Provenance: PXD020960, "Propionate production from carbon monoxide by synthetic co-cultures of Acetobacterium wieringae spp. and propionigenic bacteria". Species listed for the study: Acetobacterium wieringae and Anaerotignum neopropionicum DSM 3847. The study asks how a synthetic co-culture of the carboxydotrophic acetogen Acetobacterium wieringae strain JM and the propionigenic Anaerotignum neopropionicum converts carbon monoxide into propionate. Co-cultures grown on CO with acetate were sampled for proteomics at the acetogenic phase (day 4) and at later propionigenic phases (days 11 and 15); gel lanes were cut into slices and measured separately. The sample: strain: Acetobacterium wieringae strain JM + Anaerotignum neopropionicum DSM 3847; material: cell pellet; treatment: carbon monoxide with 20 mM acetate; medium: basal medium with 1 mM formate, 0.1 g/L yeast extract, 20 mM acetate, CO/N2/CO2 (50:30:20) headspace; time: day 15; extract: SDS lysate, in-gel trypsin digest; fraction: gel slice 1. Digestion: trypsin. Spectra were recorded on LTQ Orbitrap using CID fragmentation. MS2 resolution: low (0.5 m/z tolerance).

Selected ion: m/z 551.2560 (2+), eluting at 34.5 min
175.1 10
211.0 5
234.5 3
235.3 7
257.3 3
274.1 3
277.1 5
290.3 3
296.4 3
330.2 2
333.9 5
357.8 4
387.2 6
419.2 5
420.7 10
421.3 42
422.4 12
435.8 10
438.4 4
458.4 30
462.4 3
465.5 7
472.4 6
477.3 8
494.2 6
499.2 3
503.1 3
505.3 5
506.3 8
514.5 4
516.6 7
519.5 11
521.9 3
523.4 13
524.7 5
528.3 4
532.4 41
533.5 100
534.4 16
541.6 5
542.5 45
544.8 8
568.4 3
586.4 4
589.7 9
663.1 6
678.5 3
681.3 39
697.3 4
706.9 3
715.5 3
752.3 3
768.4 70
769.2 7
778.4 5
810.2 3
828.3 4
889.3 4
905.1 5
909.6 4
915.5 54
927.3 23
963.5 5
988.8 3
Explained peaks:
y1	175.1
y2	274.1
y3	421.3
y3+i	422.4
y7^2	458.4
p-18^2	542.5
y5	681.3
y6	768.4
y6+i	769.2
b7	828.3
y7	915.5
b8	927.3
Matches: {"GEFSMEFVR": 0.99}
Calculated monoisotopic mass: 1100.4961 Da | Error: +1.2 ppm | Explained intensity: 45% | Backbone bonds with an ion: 6 of 8 | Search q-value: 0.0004 | Stretches of unproven order: G1-E2, M5-E6